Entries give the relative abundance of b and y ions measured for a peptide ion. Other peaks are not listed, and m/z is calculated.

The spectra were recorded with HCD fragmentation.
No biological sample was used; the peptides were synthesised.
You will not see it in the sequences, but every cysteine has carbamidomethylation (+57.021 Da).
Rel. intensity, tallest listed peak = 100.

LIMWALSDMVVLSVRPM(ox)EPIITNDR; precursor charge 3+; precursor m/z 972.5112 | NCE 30
175.119	37	y1
227.175	100	b2
358.216	31	b3
544.295	12	b4
615.332	30	b5
679.348	7	y11++
728.416	10	b6
728.882	7	y12++
772.398	22	y13++
828.457	9	y7
828.941	18	y14++
878.475	25	y15++
928.009	16	y16++
930.475	6	b8
993.529	20	y17++
1051.043	21	y18++
1094.559	78	y19++
1151.101	49	y20++
1186.619	62	y21++
1201.588	14	y10
1279.659	18	y22++
1313.694	28	b23++
1345.179	9	y23++

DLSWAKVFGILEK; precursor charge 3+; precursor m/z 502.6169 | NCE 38
147.113	62	y1
229.118	55	b2
276.155	55	y2
316.150	10	b3
389.239	80	y3
467.292	17	y8++
502.324	38	y4
502.811	11	y9++
559.345	69	y5
595.850	9	y10++
639.366	18	y11++
706.413	100	y6
800.430	10	b7
805.482	90	y7
933.577	42	y8
1004.614	49	y9

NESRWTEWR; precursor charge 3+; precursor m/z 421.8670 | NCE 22
175.119	4	y1
181.103	1	y2++
244.093	9	b2
245.624	1	y3++
296.148	3	y4++
331.125	1	b3
361.198	33	y2
387.680	1	b6++
389.188	1	y5++
452.201	1	b7++
467.238	8	y6++
487.226	1	b4
490.241	27	y3
510.754	100	y7++
575.275	36	y8++
591.289	9	y4
673.305	1	b5
777.368	1	y5

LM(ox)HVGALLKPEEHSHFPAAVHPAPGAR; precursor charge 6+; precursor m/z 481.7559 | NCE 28
175.119	14	y1
200.619	14	y4++
261.127	5	b2
284.664	19	y6++
303.178	6	y3
348.530	9	y11+++
353.193	18	y7++
398.186	12	b3
400.230	96	y4
438.246	9	y9++
443.239	2	y13+++
471.267	14	y5
473.764	10	y10++
491.262	3	b13+++
497.254	6	b4
517.936	2	y15+++
522.291	31	y11++
554.276	4	b5
565.959	4	b15+++
568.320	100	y6
595.825	5	y12++
614.982	4	b16+++
625.313	11	b6
636.315	14	y18+++
647.333	2	b17+++
664.355	4	y13++
667.860	2	b12++
671.012	4	b18+++
694.691	6	b19+++
705.379	22	y7
738.397	8	b7
779.906	4	b14++
804.448	2	y8
851.481	4	b8
875.485	3	y9
946.522	2	y10
1043.574	4	y11

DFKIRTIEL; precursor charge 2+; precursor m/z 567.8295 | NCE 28
132.102	15	y1
261.145	8	y2
263.103	11	b2
374.229	1	y3
381.219	4	b6++
391.198	4	b3
436.782	62	y7++
437.761	12	b7++
475.276	1	y4
502.282	60	b8++
504.282	10	b4
510.316	100	y8++
631.377	36	y5
660.383	5	b5
744.461	83	y6
761.430	6	b6
872.556	45	y7
874.515	24	b7
1003.557	19	b8

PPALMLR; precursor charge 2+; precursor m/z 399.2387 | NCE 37
175.119	70	y1
195.113	4	b2
288.203	8	y2
350.712	13	y6++
419.243	18	y3
532.328	59	y4
603.365	88	y5
700.417	100	y6

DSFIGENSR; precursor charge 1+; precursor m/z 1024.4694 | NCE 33
175.119	14	y1
262.151	5	y2
350.135	13	b3
376.194	17	y3
463.219	6	b4
505.237	3	y4
520.240	6	b5
562.258	5	y5
649.283	2	b6
822.410	5	y7
909.442	100	y8

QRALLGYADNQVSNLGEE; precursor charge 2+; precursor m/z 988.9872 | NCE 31
148.060	36	y1
277.103	18	y2
285.167	23	b2
334.124	32	y3
356.204	12	b3
447.209	61	y4
469.288	51	b4
551.786	17	b10++
561.251	20	y5
582.372	100	b5
615.815	66	b11++
639.394	27	b6
648.284	40	y6
665.349	32	b12++
708.865	13	b13++
747.352	16	y7
765.887	31	b14++
802.457	72	b7
822.429	67	b15++
850.939	9	b16++
873.494	51	b8
915.461	7	b17++
988.521	65	b9
1102.564	29	b10
1230.623	48	b11
1329.691	87	b12
1416.723	23	b13
1530.766	15	b14

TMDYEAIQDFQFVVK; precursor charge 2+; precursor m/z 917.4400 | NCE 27
147.113	16	y1
233.095	25	b2
246.181	24	y2
345.250	16	y3
348.122	67	b3
492.318	28	y4
511.186	11	b4
620.377	11	y5
640.228	17	b5
711.265	31	b6
743.882	2	y12++
767.445	22	y6
824.349	13	b7
882.472	44	y7
952.408	2	b8
1010.531	100	y8
1067.435	2	b9
1123.615	66	y9
1194.652	71	y10
1214.503	2	b10
1323.694	34	y11
1486.758	12	y12
1489.630	1	b12
1601.785	19	y13

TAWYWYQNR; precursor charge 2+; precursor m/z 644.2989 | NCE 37
173.092	16	b2
175.119	14	y1
289.162	7	y2
359.171	14	b3
417.220	15	y3
522.235	1	b4
580.284	52	y4
766.363	100	y5
929.426	82	y6
1115.506	26	y7
1186.543	1	y8